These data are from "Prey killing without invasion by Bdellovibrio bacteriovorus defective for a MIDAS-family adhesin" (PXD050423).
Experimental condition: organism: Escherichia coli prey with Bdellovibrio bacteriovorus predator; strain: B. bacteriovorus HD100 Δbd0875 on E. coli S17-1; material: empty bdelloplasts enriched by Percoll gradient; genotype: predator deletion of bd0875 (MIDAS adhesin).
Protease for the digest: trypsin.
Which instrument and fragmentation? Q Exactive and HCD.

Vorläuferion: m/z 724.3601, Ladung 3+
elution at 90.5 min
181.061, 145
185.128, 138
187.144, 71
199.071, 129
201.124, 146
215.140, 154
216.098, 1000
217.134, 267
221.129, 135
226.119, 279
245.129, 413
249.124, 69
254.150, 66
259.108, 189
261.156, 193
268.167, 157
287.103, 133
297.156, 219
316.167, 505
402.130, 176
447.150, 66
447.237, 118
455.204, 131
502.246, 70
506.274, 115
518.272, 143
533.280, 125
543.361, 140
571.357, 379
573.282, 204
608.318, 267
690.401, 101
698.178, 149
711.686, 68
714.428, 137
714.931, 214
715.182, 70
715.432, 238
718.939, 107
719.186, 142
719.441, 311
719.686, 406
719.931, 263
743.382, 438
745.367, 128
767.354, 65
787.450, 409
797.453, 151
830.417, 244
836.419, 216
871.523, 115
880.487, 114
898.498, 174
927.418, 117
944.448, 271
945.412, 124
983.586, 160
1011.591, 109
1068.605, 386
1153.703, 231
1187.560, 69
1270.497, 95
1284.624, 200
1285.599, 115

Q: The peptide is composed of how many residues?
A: The peptide is 19 residues long.

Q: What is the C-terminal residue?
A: Residue: lysine (K).

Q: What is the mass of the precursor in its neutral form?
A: Computed: 2170.058 Da. Method: (m/z − 1.00728) × 3.

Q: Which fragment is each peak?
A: y2 at 261.156 | y3 at 447.237 | y4 at 518.272 | y6 at 743.382 | y7 at 830.417 | y10 at 1187.560 | y11 at 1284.624 | b2 at 216.098 | b2-NH3 at 199.071 | b3-H2O at 297.156 | internal-APG at 226.119 | internal-PFA at 316.167 | internal-PGWN at 455.204 | internal-PFAW at 502.246 | internal-PFAWA at 573.282

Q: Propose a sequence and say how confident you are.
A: SQVPFAWAPGWNSPQAWNK
Estimated probability: 90%